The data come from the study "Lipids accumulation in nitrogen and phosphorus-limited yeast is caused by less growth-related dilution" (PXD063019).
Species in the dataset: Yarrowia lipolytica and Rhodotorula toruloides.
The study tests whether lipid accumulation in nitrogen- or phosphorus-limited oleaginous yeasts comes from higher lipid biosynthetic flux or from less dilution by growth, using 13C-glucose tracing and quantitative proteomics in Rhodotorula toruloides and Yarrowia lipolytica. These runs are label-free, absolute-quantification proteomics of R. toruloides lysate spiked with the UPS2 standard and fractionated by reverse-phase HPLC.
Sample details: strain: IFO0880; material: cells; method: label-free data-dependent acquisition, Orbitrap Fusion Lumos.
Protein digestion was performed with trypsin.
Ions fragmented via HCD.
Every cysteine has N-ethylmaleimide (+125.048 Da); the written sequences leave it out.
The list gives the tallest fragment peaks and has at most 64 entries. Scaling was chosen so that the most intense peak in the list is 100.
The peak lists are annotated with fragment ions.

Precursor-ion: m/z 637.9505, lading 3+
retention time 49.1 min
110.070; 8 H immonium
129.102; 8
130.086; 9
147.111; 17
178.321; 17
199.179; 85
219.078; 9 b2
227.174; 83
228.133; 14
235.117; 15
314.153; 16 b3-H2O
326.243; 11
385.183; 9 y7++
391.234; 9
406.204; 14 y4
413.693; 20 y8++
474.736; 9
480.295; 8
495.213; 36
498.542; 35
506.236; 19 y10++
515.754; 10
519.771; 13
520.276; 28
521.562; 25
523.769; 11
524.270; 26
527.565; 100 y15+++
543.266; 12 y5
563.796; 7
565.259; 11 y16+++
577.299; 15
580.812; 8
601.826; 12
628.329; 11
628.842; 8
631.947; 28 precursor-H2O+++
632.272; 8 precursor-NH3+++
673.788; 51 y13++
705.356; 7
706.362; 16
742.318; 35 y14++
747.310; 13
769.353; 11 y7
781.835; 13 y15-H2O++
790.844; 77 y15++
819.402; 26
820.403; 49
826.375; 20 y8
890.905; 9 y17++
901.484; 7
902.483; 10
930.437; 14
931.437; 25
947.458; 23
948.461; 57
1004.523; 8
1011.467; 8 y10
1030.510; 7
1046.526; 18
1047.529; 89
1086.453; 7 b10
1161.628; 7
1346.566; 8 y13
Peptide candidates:
* MSLPHGYDGQGPEHSSGR 99%
Mods: none
Calculated monoisotopic mass: 1910.8330 Da
Precursor error: -1.7 ppm
Cleavages seen: 10 of 17
Neutral mass: 1910.830 Da
Residues whose order the peaks leave open: G6-D8, G9-Q10, P12-E13, S15-R18